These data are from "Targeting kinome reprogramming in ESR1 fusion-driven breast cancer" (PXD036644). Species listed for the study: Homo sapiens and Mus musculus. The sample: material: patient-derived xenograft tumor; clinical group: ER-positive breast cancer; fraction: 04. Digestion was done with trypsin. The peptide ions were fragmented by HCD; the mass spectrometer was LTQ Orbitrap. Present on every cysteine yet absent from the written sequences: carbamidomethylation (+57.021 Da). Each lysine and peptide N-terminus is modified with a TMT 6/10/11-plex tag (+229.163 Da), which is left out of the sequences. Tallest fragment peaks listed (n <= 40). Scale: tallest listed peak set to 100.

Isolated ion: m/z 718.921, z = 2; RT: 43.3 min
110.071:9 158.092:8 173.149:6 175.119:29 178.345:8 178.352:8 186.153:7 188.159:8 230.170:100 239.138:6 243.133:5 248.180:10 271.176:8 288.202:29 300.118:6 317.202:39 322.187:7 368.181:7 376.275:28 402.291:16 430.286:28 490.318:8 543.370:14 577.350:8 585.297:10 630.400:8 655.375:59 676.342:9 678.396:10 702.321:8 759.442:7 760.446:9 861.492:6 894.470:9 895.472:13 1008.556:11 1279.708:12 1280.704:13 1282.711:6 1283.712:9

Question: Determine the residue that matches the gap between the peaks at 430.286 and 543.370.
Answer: Delta = 113.084; match: leucine or isoleucine (L/I) (residue mass 113.084).

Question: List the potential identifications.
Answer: SIISETSNK (0.99)

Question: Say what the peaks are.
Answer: 376.275 = y1 | 490.318 = y2 | 577.350 = y3 | 678.396 = y4 | 894.470 = y6 | 317.202 = b1 | 430.286 = b2 | 543.370 = b3 | 630.400 = b4 | 759.442 = b5 | 402.291 = a2 | 230.170 = whole tag

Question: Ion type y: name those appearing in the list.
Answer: y1, y2, y3, y4 and y6.

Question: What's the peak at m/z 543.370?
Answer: m/z 543.370 is identified as b3, representing the first 3 residues (SII), charge 1+.